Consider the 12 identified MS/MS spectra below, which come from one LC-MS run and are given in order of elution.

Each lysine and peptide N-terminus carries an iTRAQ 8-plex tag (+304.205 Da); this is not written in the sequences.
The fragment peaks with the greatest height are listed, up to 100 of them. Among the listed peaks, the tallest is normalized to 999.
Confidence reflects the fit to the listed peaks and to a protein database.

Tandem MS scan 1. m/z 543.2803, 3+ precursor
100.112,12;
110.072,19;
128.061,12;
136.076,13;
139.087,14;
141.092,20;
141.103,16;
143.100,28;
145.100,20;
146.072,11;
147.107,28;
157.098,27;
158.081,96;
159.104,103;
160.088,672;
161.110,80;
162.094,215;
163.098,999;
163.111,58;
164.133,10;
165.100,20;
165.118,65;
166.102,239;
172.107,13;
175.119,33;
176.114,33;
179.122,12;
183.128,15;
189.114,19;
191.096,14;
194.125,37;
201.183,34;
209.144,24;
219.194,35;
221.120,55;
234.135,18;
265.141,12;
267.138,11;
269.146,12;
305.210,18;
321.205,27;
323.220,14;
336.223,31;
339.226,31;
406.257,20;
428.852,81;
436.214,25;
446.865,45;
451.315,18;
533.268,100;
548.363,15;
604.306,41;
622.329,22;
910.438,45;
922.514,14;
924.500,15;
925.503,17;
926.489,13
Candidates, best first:
1. TSESSGGLAPSSSR selected as M+1, probability 0.85
Modifications: only the fixed ones
Monoisotopic mass: 1625.8163 Da
Bond coverage: 7 of 13
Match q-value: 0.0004
Ions assigned: [(175.119, "y1"), (267.138, "y5^2+"), (305.210, "cleaved tag"), (406.257, "b1"), (436.214, "y4"), (533.268, "y5"), (604.306, "y6"), (622.329, "b3"), (910.438, "b7")]

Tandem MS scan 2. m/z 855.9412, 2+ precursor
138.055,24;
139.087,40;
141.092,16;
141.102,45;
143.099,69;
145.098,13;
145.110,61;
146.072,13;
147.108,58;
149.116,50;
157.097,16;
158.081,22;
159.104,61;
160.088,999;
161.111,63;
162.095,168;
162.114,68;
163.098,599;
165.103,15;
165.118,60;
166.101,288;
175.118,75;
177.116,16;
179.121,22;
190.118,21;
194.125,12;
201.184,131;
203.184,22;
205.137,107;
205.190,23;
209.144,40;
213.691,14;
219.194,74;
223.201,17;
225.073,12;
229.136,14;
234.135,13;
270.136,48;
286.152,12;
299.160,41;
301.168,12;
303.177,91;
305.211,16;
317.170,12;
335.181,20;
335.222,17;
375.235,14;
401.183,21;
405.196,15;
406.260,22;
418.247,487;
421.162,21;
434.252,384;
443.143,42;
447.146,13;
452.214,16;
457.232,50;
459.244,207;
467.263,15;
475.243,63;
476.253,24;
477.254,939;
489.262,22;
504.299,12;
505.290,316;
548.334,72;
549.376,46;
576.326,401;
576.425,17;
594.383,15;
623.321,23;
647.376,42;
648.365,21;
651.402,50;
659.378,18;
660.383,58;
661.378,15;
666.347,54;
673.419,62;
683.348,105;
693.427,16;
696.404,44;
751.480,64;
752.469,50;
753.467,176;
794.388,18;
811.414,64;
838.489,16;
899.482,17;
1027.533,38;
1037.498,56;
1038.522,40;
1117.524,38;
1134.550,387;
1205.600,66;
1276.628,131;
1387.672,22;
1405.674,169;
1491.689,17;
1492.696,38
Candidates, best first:
1. EAAPPEQPGPEQR selected as M+1, probability 0.99
Modifications: only the fixed ones
Monoisotopic mass: 1708.8687 Da
Bond coverage: 8 of 12
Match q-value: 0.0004
Species: Acanthochromis polyacanthus
Ions assigned: [(175.118, "y1"), (286.152, "y2-17"), (303.177, "y2"), (305.211, "cleaved tag"), (406.260, "a1"), (434.252, "b1"), (452.214, "internal PPEQ"), (505.290, "b2"), (548.334, "a3"), (576.326, "b3"), (683.348, "y6"), (794.388, "y7-17"), (811.414, "y7"), (899.482, "b6"), (1027.533, "b7"), (1037.498, "y9"), (1117.524, "y10-17"), (1134.550, "y10"), (1205.600, "y11"), (1276.628, "y12")]

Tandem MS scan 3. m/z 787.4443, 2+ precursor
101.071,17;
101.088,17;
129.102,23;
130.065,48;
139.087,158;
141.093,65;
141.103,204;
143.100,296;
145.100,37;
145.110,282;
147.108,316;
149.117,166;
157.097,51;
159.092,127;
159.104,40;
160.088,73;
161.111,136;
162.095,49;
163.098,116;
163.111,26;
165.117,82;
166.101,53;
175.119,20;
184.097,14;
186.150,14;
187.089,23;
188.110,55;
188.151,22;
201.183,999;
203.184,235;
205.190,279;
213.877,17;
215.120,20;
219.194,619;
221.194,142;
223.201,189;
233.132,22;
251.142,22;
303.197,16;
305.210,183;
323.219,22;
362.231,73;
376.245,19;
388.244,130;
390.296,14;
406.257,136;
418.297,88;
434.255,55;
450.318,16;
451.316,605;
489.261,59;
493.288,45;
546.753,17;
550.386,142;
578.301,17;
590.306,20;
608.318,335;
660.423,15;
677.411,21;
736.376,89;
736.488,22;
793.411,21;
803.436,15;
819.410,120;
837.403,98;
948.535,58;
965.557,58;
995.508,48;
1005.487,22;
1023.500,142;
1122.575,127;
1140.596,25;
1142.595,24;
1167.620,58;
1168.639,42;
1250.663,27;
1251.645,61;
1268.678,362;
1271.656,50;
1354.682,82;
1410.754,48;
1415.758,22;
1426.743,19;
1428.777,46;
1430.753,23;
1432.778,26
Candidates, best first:
1. TSDQTWVK selected as M+1, probability 0.99
Modifications: only the fixed ones
Monoisotopic mass: 1571.8769 Da
Bond coverage: 6 of 7
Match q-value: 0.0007
Species: Acanthochromis polyacanthus
Ions assigned: [(101.071, "immonium Q"), (159.092, "immonium W"), (305.210, "cleaved tag"), (406.257, "b1"), (451.316, "y1"), (493.288, "b2"), (550.386, "y2"), (590.306, "b3-18"), (608.318, "b3"), (736.376, "b4"), (819.410, "b5-18"), (948.535, "y5-17"), (965.557, "y5"), (995.508, "a6"), (1005.487, "b6-18"), (1023.500, "b6"), (1122.575, "b7"), (1167.620, "y7")]

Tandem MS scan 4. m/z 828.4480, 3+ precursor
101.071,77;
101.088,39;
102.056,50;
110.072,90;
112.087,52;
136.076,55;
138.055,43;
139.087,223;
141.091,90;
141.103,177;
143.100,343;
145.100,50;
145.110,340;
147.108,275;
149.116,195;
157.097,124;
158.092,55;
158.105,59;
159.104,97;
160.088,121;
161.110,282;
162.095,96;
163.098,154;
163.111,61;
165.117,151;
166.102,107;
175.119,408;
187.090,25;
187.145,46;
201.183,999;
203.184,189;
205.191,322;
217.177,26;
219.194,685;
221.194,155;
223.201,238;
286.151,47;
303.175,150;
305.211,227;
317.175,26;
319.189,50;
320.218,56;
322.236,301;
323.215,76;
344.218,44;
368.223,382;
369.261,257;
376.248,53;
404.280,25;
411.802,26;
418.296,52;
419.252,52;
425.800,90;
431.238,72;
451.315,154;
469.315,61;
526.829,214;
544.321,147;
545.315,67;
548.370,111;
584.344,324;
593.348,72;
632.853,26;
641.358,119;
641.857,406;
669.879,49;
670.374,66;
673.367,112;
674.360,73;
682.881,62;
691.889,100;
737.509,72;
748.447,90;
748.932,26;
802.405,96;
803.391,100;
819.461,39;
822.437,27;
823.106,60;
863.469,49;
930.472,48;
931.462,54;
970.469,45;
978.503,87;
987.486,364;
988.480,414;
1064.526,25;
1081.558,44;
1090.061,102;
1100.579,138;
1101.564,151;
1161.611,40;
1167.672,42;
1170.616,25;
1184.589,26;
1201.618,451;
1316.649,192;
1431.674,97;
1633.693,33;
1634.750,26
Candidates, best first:
1. KLSDDN[+0.9840]TIGQEEIQQR, probability 0.99
Modifications: deamidation on N6
Monoisotopic mass: 2482.3125 Da
Error: +3.9 ppm
Bond coverage: 15 of 15
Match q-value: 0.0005
Species: Acanthochromis polyacanthus
Ions assigned: [(101.071, "immonium Q"), (102.056, "immonium E"), (112.087, "immonium R-17"), (158.092, "y1-17"), (175.119, "y1"), (286.151, "y2-17"), (303.175, "y2"), (305.211, "cleaved tag"), (369.261, "b1^2+"), (425.800, "b2^2+"), (431.238, "y3"), (469.315, "b3^2+"), (526.829, "b4^2+"), (544.321, "y4"), (584.344, "b5^2+"), (632.853, "b6-18^2+"), (641.857, "b6^2+"), (673.367, "y5"), (737.509, "b1"), (748.932, "b8^2+"), (802.405, "y6"), (822.437, "precursor-18^3+"), (930.472, "y7"), (970.469, "y8-17"), (987.486, "y8"), (1100.579, "y9"), (1167.672, "b5"), (1184.589, "y10-17"), (1201.618, "y10"), (1316.649, "y11"), (1431.674, "y12")]

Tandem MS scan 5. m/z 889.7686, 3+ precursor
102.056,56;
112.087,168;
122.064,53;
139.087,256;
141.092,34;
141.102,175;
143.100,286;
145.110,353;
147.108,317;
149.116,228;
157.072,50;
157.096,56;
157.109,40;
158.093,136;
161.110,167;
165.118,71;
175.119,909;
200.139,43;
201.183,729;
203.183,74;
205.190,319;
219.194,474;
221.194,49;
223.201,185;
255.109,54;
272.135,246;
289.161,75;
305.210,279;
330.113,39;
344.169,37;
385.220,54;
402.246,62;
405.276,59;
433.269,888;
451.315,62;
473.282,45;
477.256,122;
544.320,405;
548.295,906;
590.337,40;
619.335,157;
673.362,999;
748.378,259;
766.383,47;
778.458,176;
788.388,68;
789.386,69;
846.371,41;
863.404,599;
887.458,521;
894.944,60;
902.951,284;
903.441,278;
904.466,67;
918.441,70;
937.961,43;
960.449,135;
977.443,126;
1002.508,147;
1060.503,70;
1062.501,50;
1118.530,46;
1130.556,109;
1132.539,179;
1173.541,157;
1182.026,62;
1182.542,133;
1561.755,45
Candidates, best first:
1. QDAEN[+0.9840]NLSGFRQDVDEAALNR, probability 0.99
Modifications: deamidation on N5
Monoisotopic mass: 2666.2839 Da
Error: +0.0 ppm
Bond coverage: 15 of 20
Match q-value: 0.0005
Ions assigned: [(102.056, "immonium E"), (112.087, "immonium R-17"), (157.109, "y1-18"), (158.093, "y1-17"), (175.119, "y1"), (272.135, "y2-17"), (289.161, "y2"), (305.210, "cleaved tag"), (385.220, "y3-17"), (402.246, "y3"), (405.276, "a1"), (433.269, "b1"), (473.282, "y4"), (544.320, "y5"), (548.295, "b2"), (619.335, "b3"), (673.362, "y6"), (748.378, "b4"), (788.388, "y7"), (789.386, "y14^2+"), (846.371, "b5-17"), (863.404, "b5"), (887.458, "y8"), (902.951, "y16^2+"), (977.443, "b6"), (1060.503, "y19^2+"), (1062.501, "b16^2+")]

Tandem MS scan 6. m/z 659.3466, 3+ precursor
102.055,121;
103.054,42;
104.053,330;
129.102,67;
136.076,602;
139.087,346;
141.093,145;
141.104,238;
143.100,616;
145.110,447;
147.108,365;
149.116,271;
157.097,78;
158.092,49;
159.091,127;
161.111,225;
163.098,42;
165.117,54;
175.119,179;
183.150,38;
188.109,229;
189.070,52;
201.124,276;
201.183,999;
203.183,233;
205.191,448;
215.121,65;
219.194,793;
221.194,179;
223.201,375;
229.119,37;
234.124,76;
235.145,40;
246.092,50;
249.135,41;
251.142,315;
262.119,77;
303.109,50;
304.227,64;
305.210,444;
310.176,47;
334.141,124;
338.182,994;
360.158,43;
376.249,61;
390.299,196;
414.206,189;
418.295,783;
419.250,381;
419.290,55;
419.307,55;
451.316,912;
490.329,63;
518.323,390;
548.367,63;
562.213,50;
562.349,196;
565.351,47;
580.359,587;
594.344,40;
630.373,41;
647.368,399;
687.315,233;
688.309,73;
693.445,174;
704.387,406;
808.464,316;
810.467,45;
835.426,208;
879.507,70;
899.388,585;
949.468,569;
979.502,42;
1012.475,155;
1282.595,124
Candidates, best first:
1. NVEGMNFADIEK selected as M+1, probability 0.85
Modifications: only the fixed ones
Monoisotopic mass: 1974.0342 Da
Bond coverage: 11 of 11
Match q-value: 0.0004
Ions assigned: [(102.055, "immonium E"), (104.053, "immonium M"), (303.109, "internal GMN"), (305.210, "cleaved tag"), (334.141, "internal FAD"), (419.250, "b1"), (451.316, "y1"), (490.329, "a2"), (518.323, "b2"), (562.349, "y2-18"), (580.359, "y2"), (647.368, "b3"), (693.445, "y3"), (704.387, "b4"), (808.464, "y4"), (835.426, "b5"), (879.507, "y5"), (949.468, "b6"), (1282.595, "b9")]

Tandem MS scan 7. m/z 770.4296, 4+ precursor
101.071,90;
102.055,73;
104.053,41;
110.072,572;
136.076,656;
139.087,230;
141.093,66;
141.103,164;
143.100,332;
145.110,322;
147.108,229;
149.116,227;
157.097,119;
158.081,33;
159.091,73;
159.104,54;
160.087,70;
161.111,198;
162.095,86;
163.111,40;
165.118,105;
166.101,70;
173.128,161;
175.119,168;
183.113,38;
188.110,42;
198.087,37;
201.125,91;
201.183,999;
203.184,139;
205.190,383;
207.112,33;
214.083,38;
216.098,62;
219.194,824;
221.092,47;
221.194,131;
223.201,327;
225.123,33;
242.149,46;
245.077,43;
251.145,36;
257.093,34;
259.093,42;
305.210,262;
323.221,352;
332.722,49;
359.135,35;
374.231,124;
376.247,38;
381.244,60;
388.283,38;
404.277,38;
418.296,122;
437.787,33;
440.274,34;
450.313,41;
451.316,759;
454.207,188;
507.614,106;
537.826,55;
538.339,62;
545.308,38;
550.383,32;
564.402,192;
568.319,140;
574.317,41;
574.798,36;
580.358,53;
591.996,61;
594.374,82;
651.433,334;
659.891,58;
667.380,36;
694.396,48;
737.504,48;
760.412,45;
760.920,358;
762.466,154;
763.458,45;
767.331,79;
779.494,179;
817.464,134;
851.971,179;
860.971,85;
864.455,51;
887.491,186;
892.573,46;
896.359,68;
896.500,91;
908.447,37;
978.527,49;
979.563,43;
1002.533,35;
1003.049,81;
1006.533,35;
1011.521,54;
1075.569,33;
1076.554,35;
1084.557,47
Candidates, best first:
1. KHEALMSDLSAYGSSIQSLK selected as M+1, probability 0.99
Modifications: only the fixed ones
Monoisotopic mass: 3076.6995 Da
Bond coverage: 15 of 19
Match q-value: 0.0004
Species: Acanthochromis polyacanthus
Ions assigned: [(101.071, "immonium Q"), (102.055, "immonium E"), (104.053, "immonium M"), (110.072, "immonium H"), (136.076, "immonium Y"), (305.210, "cleaved tag"), (381.244, "y4-18^2+"), (437.787, "b2^2+"), (451.316, "y1"), (507.614, "b8^3+"), (537.826, "b4^2+"), (545.308, "b9^3+"), (564.402, "y2"), (574.317, "b10^3+"), (594.374, "b5^2+"), (651.433, "y3"), (659.891, "b6^2+"), (694.396, "b7-18^2+"), (737.504, "b1"), (760.920, "b8^2+"), (762.466, "y4-17"), (779.494, "y4"), (817.464, "b9^2+"), (851.971, "b10-18^2+"), (860.971, "b10^2+"), (887.491, "b11-18^2+"), (892.573, "y5"), (896.500, "b11^2+"), (1002.533, "y16^2+"), (1006.533, "b13^2+"), (1084.557, "b15-18^2+")]

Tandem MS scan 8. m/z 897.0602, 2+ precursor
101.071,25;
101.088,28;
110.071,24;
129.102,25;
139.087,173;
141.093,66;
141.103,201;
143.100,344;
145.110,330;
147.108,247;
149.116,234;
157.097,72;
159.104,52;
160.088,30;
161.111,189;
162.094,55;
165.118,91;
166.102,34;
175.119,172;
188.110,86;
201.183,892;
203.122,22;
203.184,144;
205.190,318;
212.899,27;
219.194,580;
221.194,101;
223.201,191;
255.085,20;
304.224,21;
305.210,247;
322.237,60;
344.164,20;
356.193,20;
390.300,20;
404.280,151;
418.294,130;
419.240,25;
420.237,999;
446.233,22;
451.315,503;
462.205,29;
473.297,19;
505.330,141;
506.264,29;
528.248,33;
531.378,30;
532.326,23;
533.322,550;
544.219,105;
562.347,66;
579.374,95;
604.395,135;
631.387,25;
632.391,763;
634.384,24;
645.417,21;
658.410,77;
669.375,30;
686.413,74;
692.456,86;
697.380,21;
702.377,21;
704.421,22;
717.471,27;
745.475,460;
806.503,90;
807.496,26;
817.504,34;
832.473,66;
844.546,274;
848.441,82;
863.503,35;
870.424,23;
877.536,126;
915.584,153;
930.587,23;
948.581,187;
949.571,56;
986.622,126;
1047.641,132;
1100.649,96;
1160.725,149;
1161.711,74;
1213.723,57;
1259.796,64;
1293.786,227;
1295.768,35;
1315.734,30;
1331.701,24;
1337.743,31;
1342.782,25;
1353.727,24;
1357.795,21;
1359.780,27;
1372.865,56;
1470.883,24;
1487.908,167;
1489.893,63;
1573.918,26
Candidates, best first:
1. DLVIVAANLQK selected as M+1, probability 0.99
Modifications: only the fixed ones
Monoisotopic mass: 1791.1079 Da
Bond coverage: 10 of 10
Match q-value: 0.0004
Ions assigned: [(101.071, "immonium Q"), (305.210, "cleaved tag"), (356.193, "internal NLQ"), (420.237, "b1"), (451.315, "y1"), (505.330, "a2"), (533.322, "b2"), (562.347, "y2-17"), (579.374, "y2"), (604.395, "a3"), (632.391, "b3"), (692.456, "y3"), (745.475, "b4"), (806.503, "y4"), (844.546, "b5"), (877.536, "y5"), (915.584, "b6"), (948.581, "y6"), (986.622, "b7"), (1047.641, "y7"), (1100.649, "b8"), (1160.725, "y8"), (1213.723, "b9"), (1259.796, "y9"), (1372.865, "y10")]

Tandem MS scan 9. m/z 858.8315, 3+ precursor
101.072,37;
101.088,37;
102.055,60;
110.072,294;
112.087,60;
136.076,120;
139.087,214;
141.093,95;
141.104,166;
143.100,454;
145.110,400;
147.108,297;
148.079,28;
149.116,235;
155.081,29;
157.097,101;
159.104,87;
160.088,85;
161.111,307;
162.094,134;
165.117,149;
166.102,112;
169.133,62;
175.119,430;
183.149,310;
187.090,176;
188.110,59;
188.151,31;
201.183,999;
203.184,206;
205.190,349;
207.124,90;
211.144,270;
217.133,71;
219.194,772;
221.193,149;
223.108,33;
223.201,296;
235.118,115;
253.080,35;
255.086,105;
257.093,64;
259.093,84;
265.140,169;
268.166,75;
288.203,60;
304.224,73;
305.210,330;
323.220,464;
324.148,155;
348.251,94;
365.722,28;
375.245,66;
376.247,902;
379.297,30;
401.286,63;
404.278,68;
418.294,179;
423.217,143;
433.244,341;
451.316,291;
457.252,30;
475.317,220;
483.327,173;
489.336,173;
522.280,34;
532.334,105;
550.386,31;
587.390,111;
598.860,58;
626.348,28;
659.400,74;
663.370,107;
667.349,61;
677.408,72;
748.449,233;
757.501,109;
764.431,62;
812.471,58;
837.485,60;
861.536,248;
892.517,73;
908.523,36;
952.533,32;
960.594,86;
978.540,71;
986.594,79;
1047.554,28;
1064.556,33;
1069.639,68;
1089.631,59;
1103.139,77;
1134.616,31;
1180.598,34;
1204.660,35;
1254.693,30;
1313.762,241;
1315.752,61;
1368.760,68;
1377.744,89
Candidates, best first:
1. AVGMTKPFM[+15.9949]QTGISVLLR selected as M+1, probability 0.99
Modifications: oxidation on M9
Monoisotopic mass: 2572.4694 Da
Bond coverage: 12 of 17
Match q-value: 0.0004
Species: Acanthochromis polyacanthus
Ions assigned: [(101.072, "immonium Q"), (112.087, "immonium R-17"), (175.119, "y1"), (288.203, "y2"), (305.210, "cleaved tag"), (348.251, "a1"), (376.247, "b1"), (401.286, "y3"), (475.317, "b2"), (483.327, "y4-17"), (532.334, "b3"), (587.390, "y5"), (598.860, "b6^2+"), (663.370, "b4"), (757.501, "y7"), (764.431, "b5"), (986.594, "y9"), (1069.639, "y10-64"), (1377.744, "y12")]

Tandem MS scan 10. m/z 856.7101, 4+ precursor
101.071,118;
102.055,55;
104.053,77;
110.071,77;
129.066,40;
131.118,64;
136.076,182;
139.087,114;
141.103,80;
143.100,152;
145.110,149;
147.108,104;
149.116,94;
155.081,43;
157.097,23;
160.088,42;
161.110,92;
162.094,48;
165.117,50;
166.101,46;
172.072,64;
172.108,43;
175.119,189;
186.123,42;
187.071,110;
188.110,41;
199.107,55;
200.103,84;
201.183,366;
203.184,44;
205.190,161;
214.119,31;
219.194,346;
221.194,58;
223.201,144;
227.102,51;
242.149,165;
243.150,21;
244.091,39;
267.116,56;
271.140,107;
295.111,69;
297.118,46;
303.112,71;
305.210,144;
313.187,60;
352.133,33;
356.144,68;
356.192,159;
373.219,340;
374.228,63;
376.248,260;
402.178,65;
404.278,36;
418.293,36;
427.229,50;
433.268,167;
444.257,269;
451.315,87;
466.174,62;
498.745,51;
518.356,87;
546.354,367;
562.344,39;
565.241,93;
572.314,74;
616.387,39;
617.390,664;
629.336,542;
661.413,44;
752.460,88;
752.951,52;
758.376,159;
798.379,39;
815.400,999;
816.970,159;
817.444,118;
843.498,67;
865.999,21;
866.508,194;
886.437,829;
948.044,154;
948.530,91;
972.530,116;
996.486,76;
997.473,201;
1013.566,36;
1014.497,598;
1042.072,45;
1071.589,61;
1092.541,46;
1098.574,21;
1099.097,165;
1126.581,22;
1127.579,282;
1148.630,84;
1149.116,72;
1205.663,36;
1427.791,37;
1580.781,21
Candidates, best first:
1. AGIAPEEVKEVYMGNVLQAGEGQAPTR selected as M+1, probability 0.95
Modifications: only the fixed ones
Monoisotopic mass: 3421.8125 Da
Bond coverage: 24 of 26
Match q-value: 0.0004
Ions assigned: [(101.071, "immonium Q"), (102.055, "immonium E"), (104.053, "immonium M"), (129.066, "internal AG"), (136.076, "immonium Y"), (172.072, "internal GN"), (172.108, "internal QA-28"), (175.119, "y1"), (187.071, "internal GE"), (199.107, "internal PT"), (200.103, "internal QA"), (214.119, "y4-17^2+"), (227.102, "internal PE"), (242.149, "internal LQ"), (244.091, "internal GEG"), (267.116, "internal YM-28"), (271.140, "internal GNV"), (295.111, "internal YM"), (303.112, "internal MGN"), (305.210, "cleaved tag"), (313.187, "internal LQA"), (352.133, "internal YMG"), (356.144, "internal PEE"), (356.192, "y3-17"), (373.219, "y3"), (376.248, "b1"), (402.178, "internal MGNV"), (427.229, "y4-17"), (433.268, "b2"), (444.257, "y4"), (466.174, "internal YMGN"), (498.745, "y10-18^2+"), (518.356, "a3"), (546.354, "b3"), (572.314, "y5"), (617.390, "b4"), (629.336, "y6"), (752.460, "b9^2+"), (758.376, "y7"), (798.379, "y8-17"), (815.400, "y8"), (816.970, "b10^2+"), (843.498, "b6"), (866.508, "b11^2+"), (886.437, "y9"), (948.044, "b12^2+"), (972.530, "b7"), (996.486, "y10-18"), (997.473, "y10-17"), (1013.566, "b13^2+"), (1014.497, "y10"), (1042.072, "b14^2+"), (1071.589, "b8"), (1099.097, "b15^2+"), (1127.579, "y11"), (1148.630, "b16^2+")]

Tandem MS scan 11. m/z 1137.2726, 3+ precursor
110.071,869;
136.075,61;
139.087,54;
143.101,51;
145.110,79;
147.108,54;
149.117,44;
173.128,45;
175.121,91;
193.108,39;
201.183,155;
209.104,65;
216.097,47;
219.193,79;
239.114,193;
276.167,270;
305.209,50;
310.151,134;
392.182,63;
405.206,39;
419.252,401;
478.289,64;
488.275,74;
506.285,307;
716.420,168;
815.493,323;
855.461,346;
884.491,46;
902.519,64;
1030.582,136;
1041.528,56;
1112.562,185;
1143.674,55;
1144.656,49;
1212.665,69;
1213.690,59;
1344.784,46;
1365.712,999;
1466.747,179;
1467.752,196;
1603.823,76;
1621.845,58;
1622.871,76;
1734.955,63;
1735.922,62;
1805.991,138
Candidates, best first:
1. NSPLVSQLSLYDIAHTPGVAADLSHIETR selected as M+1, probability 0.99
Modifications: only the fixed ones
Monoisotopic mass: 3407.7992 Da
Bond coverage: 18 of 28
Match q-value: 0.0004
Species: Acanthochromis polyacanthus
Ions assigned: [(110.071, "immonium H"), (136.075, "immonium Y"), (175.121, "y1"), (209.104, "internal AH"), (216.097, "internal SQ"), (239.114, "internal HT"), (276.167, "y2"), (305.209, "cleaved tag"), (310.151, "internal AHT"), (392.182, "internal LYD"), (405.206, "y3"), (419.252, "b1"), (478.289, "a2"), (488.275, "b2-18"), (506.285, "b2"), (716.420, "b4"), (815.493, "b5"), (855.461, "y7"), (902.519, "b6"), (1030.582, "b7"), (1041.528, "y9"), (1112.562, "y10"), (1143.674, "b8"), (1212.665, "b9-18"), (1213.690, "b9-17"), (1365.712, "y13"), (1466.747, "y14"), (1467.752, "y14 iso1"), (1603.823, "y15"), (1621.845, "b12"), (1734.955, "b13"), (1805.991, "b14")]

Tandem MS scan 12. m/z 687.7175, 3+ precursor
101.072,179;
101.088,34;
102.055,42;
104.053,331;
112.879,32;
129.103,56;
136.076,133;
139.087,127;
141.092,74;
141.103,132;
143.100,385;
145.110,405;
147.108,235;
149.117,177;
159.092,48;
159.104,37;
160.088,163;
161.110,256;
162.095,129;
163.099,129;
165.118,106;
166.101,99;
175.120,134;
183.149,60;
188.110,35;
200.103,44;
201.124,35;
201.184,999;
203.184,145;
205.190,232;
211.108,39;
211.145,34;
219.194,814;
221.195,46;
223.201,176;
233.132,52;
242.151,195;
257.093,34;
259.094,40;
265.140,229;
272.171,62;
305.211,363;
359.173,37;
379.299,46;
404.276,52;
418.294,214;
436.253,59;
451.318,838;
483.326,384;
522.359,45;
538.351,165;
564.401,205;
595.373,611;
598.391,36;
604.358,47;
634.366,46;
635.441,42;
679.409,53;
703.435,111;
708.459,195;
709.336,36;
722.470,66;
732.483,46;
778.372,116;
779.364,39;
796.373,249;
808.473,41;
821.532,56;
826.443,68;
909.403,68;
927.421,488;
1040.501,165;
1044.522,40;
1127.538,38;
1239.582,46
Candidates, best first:
1. MSADSMLQALLGSK selected as M+1, probability 0.99
Modifications: only the fixed ones
Monoisotopic mass: 2059.1267 Da
Bond coverage: 10 of 13
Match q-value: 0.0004
Species: Acanthochromis polyacanthus
Ions assigned: [(101.072, "immonium Q"), (104.053, "immonium M"), (305.211, "cleaved tag"), (436.253, "b1"), (451.318, "y1"), (538.351, "y2"), (595.373, "y3"), (708.459, "y4"), (709.336, "b4"), (778.372, "b5-18"), (796.373, "b5"), (821.532, "y5"), (909.403, "b6-18"), (927.421, "b6"), (1040.501, "b7"), (1239.582, "b9")]

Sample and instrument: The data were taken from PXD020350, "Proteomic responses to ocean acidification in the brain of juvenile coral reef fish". The sample originates from Acanthochromis polyacanthus. Experimental condition: material: whole brain; time: juvenile, 5 weeks old; extract: protein, tryptic peptides, SCX fractionated; mixed channels: control and elevated CO2 (short-term, long-term, inter-generational) for sensitive and tolerant parental phenotypes. Digestion of the proteins employed trypsin. Measurements were performed with Q Exactive HF as the instrument.